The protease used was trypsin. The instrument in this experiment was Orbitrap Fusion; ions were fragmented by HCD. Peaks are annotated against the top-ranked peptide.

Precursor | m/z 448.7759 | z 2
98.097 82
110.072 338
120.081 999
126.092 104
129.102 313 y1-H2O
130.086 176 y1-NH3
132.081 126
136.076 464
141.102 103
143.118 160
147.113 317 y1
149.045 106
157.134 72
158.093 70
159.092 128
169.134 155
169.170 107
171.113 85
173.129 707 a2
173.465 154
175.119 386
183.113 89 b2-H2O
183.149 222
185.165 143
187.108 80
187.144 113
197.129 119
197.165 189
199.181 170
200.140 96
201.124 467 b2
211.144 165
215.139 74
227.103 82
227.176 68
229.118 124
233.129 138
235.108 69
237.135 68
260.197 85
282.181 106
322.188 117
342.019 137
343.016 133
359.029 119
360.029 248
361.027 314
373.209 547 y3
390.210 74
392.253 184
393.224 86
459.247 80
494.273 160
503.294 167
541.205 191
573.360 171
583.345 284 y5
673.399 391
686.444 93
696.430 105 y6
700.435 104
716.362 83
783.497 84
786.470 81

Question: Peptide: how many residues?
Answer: 8 residues in total.

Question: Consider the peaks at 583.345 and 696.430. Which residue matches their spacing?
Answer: The spacing comes out at 113.085. That corresponds to leucine or isoleucine (L/I), residue mass 113.084.

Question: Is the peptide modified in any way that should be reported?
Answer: No, nothing to report.

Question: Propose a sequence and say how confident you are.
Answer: LSIPIEPK
How sure: 95%

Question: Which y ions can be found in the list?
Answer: y1, y3, y5 and y6.

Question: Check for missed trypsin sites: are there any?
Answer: No site was missed.